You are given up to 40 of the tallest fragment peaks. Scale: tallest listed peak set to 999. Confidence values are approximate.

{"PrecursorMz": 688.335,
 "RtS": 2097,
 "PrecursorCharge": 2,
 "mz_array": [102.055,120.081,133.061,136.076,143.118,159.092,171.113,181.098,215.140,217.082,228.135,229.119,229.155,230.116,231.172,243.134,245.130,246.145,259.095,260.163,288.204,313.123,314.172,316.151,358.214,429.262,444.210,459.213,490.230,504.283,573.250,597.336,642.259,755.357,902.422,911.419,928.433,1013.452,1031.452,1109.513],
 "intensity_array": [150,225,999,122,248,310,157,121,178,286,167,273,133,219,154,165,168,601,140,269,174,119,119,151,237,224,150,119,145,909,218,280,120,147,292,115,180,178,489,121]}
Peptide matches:
- SEVQESLEEVLN, 99%
Mods: none; Monoisotopic mass: 1374.6515 Da; Share of listed intensity explained: 40%; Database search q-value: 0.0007; From protein: Amino acid/amide ABC transporter ATP-binding protein 2, HAAT family (SAMN02745219_00933, A0A1M6DIN8); Location: 109-120; Stretches of unproven order: S1-E2, S6-E9
Peak assignments: immonium E 102.055; y1 133.061; b2 217.082; y2-H2O 228.135; y2-NH3 229.119; y2 246.145; b3 316.151; b4 444.210; b5 573.250; b7-H2O 755.357; b9-H2O 1013.452; b9 1031.452

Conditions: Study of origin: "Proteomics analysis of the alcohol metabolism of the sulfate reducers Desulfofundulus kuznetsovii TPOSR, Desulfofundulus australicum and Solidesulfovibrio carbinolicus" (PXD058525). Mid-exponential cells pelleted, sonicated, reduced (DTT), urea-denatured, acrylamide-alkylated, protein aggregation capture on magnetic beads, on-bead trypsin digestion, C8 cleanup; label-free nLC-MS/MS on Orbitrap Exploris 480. The proteins were cleaved with trypsin. Setup: Orbitrap Exploris 480, HCD.